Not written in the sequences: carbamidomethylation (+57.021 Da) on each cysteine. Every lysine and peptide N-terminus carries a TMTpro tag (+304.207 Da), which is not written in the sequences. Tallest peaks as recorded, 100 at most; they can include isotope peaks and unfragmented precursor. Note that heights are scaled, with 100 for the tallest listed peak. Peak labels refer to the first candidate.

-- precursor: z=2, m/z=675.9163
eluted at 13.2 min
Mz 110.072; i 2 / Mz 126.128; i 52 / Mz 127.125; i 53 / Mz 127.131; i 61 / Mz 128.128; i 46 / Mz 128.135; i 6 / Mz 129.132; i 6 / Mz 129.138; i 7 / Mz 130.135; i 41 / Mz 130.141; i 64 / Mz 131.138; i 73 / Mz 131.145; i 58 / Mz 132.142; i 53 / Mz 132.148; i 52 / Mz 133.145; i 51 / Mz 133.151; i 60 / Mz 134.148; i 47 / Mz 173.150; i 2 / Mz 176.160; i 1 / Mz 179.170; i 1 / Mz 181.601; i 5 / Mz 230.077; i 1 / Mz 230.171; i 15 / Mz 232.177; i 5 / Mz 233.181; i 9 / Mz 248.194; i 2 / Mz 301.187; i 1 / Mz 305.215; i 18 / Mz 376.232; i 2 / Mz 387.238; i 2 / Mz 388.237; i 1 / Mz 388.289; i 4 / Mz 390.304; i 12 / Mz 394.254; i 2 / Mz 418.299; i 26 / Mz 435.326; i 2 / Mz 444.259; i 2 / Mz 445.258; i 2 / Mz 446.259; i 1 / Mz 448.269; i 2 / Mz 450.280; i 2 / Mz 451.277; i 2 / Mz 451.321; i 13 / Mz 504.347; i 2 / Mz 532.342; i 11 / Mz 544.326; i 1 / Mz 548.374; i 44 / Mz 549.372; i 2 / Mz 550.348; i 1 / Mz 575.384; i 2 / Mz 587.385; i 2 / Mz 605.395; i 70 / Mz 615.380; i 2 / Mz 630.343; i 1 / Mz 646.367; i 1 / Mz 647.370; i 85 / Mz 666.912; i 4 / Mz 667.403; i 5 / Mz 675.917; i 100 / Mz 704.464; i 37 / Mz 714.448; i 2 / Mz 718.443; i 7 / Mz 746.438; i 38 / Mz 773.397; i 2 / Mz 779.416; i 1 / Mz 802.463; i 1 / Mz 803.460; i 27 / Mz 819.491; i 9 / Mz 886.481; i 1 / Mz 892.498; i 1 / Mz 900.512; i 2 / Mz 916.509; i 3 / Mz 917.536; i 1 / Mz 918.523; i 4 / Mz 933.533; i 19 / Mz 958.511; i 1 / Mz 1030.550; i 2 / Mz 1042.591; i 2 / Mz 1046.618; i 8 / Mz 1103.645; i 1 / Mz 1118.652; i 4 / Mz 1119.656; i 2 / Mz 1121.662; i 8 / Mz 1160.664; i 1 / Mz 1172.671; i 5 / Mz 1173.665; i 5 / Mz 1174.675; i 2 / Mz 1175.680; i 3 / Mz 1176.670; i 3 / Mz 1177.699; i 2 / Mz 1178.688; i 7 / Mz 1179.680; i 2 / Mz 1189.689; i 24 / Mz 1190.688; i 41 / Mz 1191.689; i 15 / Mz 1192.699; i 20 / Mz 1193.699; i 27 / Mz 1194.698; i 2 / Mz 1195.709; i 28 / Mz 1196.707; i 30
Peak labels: y1 +K = 451.32 | y2 +P = 548.37 | y3 +G = 605.40 | y4 +V = 704.46 | y5 +D = 819.49 | y6 +N = 933.53 | b1 +L = 418.30 | b2 +N = 532.34 | b3 +D = 647.37 | b4 +V = 746.44 | b5 +G = 803.46 | b6 +P = 900.51 | y3-H2O = 587.39 | y5-NH3 = 802.46 | y6-NH3 = 916.51 | b3-NH3 = 630.34 | a1 = 390.30 | a2 = 504.35 | a4 = 718.44 | parent-H2O^2 = 666.91 | parent-NH3^2 = 667.40 | parent^2 = 675.92 | int. ND = 230.08 | intact tag = 305.22 | reporter ion = 126.13 | reporter ion = 127.13 | reporter ion = 127.13 | reporter ion = 128.13 | reporter ion = 128.14 | reporter ion = 129.13 | reporter ion = 129.14 | reporter ion = 130.14 | reporter ion = 130.14 | reporter ion = 131.14 | reporter ion = 131.15 | reporter ion = 132.14 | reporter ion = 132.15 | reporter ion = 133.15 | reporter ion = 133.15 | reporter ion = 134.15 | y2 isotope = 549.37
Assignment: LNDVGPK 99%
Mods: only the fixed ones; Elemental formula: C48[13C]14H105N11[15N]4O17; Calculated monoisotopic mass: 1349.8164 Da; Error: +1.2 ppm; Share of listed intensity explained: 79%; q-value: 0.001; Source protein: Craniofacial development protein 1 (Cfdp1, O88271); Residues: 114-120

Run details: Taxon: Mus musculus. Experimental condition: multiplex: pooled TMTpro-16plex channels of mixed experimental conditions. Enzyme: trypsin. Spectra were acquired by HCD fragmentation; the instrument was Orbitrap Eclipse.